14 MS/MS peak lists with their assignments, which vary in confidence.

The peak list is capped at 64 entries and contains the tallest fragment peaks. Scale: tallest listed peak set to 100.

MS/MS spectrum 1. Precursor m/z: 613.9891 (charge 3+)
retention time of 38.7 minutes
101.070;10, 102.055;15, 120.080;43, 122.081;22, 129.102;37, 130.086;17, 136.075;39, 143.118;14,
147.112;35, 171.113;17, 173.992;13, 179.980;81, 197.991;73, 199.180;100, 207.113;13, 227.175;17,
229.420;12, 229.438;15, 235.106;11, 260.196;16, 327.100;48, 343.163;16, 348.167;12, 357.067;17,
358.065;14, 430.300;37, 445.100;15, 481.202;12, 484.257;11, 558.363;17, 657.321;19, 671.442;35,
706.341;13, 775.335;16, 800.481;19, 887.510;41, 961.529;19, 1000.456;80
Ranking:
1) YAVM[Oxidation]ATASAASELQGLLK: 0.90
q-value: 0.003
Assignments: 147.112 = y1, 260.196 = y2, 430.300 = y4, 558.363 = y5, 671.442 = y6, 800.481 = y7, 887.510 = y8, 235.106 = b2, 129.102 = y1-H2O, 130.086 = y1-NH3, 207.113 = a2, 101.070 = immonium Q, 102.055 = immonium E, 136.075 = immonium Y

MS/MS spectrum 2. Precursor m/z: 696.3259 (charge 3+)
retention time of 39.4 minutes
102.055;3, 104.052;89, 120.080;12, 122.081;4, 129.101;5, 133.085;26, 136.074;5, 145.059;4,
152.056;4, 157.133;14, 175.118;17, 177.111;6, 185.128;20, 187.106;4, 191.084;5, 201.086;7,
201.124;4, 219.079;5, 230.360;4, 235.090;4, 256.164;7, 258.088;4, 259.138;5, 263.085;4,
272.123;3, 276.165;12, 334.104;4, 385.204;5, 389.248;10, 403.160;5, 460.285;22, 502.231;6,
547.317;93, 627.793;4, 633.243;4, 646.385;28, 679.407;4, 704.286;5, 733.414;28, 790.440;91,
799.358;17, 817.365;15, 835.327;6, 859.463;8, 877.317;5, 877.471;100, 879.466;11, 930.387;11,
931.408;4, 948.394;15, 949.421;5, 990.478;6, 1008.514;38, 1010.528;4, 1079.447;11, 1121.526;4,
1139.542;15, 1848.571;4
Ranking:
1) IAAEMVDSMMMSGSVSAITR: 0.99
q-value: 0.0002
Assignments: 175.118 = y1, 276.165 = y2, 389.248 = y3, 460.285 = y4, 547.317 = y5, 646.385 = y6, 733.414 = y7, 790.440 = y8, 877.471 = y9, 1008.514 = y10, 1139.542 = y11, 185.128 = b2, 256.164 = b3, 385.204 = b4, 817.365 = b8, 1079.447 = b10, 259.138 = y2-NH3, 859.463 = y9-H2O, 1121.526 = y11-H2O, 799.358 = b8-H2O, 930.387 = b9-H2O, 157.133 = a2, 145.059 = internal-SG, 187.106 = internal-SV, 191.084 = internal-SM-CO, 201.086 = internal-AE, 219.079 = internal-SM, 235.090 = internal-MM-CO, 263.085 = internal-MM, 272.123 = internal-AAE, 334.104 = internal-DSM, 403.160 = internal-AAEM, 102.055 = immonium E, 104.052 = immonium M

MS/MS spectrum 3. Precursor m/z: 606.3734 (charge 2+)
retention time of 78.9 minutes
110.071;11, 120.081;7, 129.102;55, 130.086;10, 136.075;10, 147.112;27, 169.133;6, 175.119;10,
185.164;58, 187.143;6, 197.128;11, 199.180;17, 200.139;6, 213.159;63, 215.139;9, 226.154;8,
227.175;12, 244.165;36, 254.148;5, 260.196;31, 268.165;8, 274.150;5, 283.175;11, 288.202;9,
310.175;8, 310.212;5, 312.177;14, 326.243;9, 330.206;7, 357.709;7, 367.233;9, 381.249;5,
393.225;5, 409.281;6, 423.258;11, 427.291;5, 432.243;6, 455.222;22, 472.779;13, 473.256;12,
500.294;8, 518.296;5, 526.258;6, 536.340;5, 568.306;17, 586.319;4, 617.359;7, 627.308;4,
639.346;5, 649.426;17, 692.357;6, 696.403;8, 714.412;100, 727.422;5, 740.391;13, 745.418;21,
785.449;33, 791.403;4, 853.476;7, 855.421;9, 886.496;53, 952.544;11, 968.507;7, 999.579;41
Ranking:
1) VLLTAPGKGDIK: 0.99
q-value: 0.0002
Assignments: 147.112 = y1, 260.196 = y2, 432.243 = y4, 617.359 = y6, 714.412 = y7, 357.709 = y7²⁺, 785.449 = y8, 393.225 = y8²⁺, 886.496 = y9, 999.579 = y10, 500.294 = y10²⁺, 213.159 = b2, 326.243 = b3, 427.291 = b4, 952.544 = b10, 129.102 = y1-H2O, 130.086 = y1-NH3, 696.403 = y7-H2O, 409.281 = b4-H2O, 185.164 = a2, 187.143 = internal-LT-CO, 197.128 = internal-LT-H2O, 199.180 = internal-LL-CO, 215.139 = internal-LT, 227.175 = internal-LL, 283.175 = internal-PGK, 455.222 = internal-PGKGD, 568.306 = internal-PGKGDI

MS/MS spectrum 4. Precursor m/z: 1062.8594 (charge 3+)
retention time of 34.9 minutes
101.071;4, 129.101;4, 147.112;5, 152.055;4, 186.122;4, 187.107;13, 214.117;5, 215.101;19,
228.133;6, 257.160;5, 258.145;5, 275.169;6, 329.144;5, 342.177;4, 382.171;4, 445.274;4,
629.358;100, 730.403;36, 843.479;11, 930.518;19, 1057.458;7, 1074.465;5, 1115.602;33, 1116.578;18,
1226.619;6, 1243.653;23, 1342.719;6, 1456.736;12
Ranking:
1) DVLNNEM[Oxidation]LEGTGNIDVNVQGQSLTPSGIQK: 0.90
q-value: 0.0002
Assignments: 147.112 = y1, 275.169 = y2, 445.274 = y4, 629.358 = y6, 730.403 = y7, 843.479 = y8, 930.518 = y9, 1115.602 = y11, 1243.653 = y12, 1342.719 = y13, 215.101 = b2, 1074.465 = b9, 129.101 = y1-H2O, 257.160 = y2-H2O, 258.145 = y2-NH3, 1226.619 = y12-NH3, 187.107 = a2, 186.122 = internal-VN-CO, 214.117 = internal-VN, 228.133 = internal-LN, 329.144 = internal-DVN, 342.177 = internal-LNN, 101.071 = immonium Q

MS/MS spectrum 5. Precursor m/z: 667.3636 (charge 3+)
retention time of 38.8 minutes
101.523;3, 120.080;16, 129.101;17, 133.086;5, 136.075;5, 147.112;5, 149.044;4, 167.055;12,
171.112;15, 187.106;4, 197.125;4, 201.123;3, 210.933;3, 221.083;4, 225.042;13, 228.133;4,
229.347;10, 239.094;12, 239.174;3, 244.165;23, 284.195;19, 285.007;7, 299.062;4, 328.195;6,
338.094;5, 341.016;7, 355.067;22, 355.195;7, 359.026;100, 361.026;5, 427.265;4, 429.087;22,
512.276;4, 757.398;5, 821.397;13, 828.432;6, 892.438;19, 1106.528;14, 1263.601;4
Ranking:
1) VAIVGAGGIGVDVASM[Oxidation]LTEPK: 0.90
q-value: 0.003
Assignments: 147.112 = y1, 244.165 = y2, 187.106 = y3²⁺, 821.397 = y7, 892.438 = y8, 1106.528 = y10, 171.112 = b2, 284.195 = b3, 129.101 = y1-H2O, 355.195 = y3-H2O, 228.133 = internal-VGA

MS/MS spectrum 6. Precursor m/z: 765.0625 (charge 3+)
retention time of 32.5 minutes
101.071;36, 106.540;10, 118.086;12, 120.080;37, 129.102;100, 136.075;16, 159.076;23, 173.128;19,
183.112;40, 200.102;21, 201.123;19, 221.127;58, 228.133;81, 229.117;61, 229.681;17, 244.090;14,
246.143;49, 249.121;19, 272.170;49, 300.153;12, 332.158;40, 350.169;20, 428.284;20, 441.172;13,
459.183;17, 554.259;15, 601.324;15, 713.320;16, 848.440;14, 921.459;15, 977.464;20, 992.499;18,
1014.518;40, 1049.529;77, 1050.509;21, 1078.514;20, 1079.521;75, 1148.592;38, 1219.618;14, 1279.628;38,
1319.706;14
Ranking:
1) KVSISTTM[Oxidation]GAGVAVDQNTLSAQV: 0.90
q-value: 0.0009
Assignments: 118.086 = y1, 246.143 = y2, 428.284 = b4, 921.459 = b9, 992.499 = b10, 1049.529 = b11, 1148.592 = b12, 1219.618 = b13, 228.133 = y2-H2O, 229.117 = y2-NH3, 300.153 = y3-NH3, 601.324 = y6-NH3, 1079.521 = b22-H2O²⁺, 459.183 = internal-DQNT, 101.071 = immonium Q

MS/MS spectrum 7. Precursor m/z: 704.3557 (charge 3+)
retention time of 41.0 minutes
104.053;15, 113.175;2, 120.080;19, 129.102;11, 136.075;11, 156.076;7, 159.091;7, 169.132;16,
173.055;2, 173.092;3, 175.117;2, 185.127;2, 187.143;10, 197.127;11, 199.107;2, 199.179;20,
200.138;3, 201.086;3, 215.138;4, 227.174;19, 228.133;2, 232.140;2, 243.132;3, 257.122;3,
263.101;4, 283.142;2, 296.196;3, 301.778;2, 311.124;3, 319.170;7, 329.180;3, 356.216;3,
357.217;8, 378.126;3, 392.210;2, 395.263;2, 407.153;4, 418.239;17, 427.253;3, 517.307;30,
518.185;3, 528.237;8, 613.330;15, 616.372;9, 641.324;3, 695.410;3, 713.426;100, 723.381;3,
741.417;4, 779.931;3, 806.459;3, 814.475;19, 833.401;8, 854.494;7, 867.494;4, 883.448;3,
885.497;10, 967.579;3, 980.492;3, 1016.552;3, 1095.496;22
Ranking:
1) ILAESGFDFDMATPVVVSGR: 0.99
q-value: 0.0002
Assignments: 175.117 = y1, 232.140 = y2, 319.170 = y3, 418.239 = y4, 517.307 = y5, 616.372 = y6, 713.426 = y7, 357.217 = y7²⁺, 814.475 = y8, 1016.552 = y10, 227.174 = b2, 427.253 = b4, 833.401 = b8, 1095.496 = b10, 695.410 = y7-H2O, 867.494 = y9-H2O, 199.179 = a2, 169.132 = internal-PV-CO, 173.092 = internal-AT, 185.127 = internal-LA, 197.127 = internal-PV, 199.107 = internal-TP, 201.086 = internal-AE, 263.101 = internal-FD, 296.196 = internal-PVV, 378.126 = internal-DFD, 395.263 = internal-PVVV, 407.153 = internal-SGFD, 104.053 = immonium M, 120.080 = immonium F

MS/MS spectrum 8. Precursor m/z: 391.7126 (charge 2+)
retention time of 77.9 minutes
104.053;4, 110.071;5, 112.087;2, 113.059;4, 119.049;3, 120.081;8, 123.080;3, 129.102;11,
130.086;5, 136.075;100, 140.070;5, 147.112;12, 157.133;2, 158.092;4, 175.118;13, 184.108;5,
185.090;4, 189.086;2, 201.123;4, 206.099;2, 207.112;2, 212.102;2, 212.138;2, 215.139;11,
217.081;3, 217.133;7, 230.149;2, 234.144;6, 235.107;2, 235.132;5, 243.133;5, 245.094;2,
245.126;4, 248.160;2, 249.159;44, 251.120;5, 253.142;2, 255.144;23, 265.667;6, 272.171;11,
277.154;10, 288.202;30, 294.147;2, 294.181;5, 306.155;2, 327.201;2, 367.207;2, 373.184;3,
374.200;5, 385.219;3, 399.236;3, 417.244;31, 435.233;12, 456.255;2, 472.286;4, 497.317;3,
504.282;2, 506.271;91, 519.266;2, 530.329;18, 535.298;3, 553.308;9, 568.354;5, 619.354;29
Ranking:
1) QTPAHTK: 0.90
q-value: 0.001
Assignments: 147.112 = y1, 248.160 = y2, 385.219 = y3, 456.255 = y4, 553.308 = y5, 277.154 = y5²⁺, 129.102 = y1-H2O, 130.086 = y1-NH3, 230.149 = y2-H2O, 367.207 = y3-H2O, 535.298 = y5-H2O, 212.102 = b2-H2O, 110.071 = immonium H

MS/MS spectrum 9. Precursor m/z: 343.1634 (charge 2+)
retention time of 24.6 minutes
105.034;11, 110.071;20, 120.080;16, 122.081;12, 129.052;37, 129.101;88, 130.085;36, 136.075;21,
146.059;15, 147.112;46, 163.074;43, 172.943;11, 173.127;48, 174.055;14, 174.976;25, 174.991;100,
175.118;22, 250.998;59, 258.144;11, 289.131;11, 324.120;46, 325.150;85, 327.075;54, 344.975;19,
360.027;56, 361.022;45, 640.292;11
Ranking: not identified

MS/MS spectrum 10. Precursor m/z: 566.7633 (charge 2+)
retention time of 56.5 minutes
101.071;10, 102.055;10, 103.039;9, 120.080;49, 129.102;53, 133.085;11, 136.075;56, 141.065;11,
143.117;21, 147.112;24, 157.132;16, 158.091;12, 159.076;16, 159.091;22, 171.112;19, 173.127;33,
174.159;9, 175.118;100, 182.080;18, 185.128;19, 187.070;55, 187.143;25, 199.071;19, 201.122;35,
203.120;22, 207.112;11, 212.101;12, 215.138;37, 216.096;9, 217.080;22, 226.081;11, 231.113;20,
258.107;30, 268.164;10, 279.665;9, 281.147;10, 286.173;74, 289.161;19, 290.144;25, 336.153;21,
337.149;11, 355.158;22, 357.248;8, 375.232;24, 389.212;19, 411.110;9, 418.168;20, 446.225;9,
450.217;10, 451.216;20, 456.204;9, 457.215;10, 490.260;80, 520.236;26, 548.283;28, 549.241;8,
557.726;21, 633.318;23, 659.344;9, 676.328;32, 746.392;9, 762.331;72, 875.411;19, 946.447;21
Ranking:
1) GEAINQTEDR: 0.85
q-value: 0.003
Assignments: 175.118 = y1, 290.144 = y2, 520.236 = y4, 762.331 = y6, 875.411 = y7, 946.447 = y8, 187.070 = b2, 258.107 = b3, 158.091 = y1-NH3, 159.076 = a2, 101.071 = immonium Q, 102.055 = immonium E

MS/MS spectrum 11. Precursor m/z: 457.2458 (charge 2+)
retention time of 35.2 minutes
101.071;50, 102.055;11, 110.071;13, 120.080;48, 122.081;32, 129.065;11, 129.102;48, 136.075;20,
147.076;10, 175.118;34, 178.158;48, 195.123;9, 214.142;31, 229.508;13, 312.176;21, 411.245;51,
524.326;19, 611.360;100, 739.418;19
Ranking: unknown

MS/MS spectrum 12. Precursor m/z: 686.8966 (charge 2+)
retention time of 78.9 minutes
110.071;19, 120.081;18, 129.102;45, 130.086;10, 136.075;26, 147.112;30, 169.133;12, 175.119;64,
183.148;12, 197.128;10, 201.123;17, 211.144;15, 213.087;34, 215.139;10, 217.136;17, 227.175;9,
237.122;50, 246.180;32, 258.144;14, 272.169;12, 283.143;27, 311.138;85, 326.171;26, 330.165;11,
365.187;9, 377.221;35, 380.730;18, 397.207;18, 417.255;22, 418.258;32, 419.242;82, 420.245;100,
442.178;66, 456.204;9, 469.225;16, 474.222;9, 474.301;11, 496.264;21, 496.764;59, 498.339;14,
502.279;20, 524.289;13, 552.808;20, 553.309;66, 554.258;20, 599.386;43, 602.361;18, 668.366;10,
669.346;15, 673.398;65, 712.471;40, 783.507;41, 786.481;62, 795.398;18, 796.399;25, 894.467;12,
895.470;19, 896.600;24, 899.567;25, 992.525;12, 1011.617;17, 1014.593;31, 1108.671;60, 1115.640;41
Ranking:
1) SGITDLLAQSVIR: 0.99
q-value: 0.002
Assignments: 175.119 = y1, 474.301 = y4, 602.361 = y5, 673.398 = y6, 786.481 = y7, 899.567 = y8, 1014.593 = y9, 1115.640 = y10, 258.144 = b3, 474.222 = b5, 456.204 = b5-H2O

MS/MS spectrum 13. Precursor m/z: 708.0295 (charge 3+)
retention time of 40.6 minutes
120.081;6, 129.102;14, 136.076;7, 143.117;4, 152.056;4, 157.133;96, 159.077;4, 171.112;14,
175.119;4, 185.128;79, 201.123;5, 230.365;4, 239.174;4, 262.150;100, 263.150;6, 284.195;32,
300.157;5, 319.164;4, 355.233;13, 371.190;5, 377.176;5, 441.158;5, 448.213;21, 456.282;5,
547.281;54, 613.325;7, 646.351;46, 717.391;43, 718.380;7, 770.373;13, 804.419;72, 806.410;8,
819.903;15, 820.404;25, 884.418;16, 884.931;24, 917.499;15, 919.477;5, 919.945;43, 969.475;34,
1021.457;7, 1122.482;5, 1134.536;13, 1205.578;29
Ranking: none found

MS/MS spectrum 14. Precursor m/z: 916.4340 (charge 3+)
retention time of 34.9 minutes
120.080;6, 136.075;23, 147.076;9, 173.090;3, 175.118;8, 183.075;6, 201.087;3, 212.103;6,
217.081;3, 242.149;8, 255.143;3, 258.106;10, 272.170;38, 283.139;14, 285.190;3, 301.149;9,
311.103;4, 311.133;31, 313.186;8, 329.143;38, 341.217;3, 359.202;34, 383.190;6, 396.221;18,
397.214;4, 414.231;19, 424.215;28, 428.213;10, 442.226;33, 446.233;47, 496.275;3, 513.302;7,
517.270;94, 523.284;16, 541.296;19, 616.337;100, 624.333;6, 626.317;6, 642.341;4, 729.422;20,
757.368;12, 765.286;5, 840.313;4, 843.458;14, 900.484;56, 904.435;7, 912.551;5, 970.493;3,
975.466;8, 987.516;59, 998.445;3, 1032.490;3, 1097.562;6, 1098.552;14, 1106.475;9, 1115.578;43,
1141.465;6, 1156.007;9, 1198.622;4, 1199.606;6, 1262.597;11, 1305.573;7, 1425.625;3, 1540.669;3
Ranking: no confident match

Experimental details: The sample is from Vibrio cholerae O1 biovar El Tor str. N16961. Experimental condition: material: cell lysate immunoprecipitate; genotype: wild type with SPA-tagged vcdP over-expression plasmid; treatment: anti-FLAG pull-down; medium: LB; time: mid-log phase. Proteins were proteolysed with trypsin. These are HCD spectra acquired on Q Exactive Plus.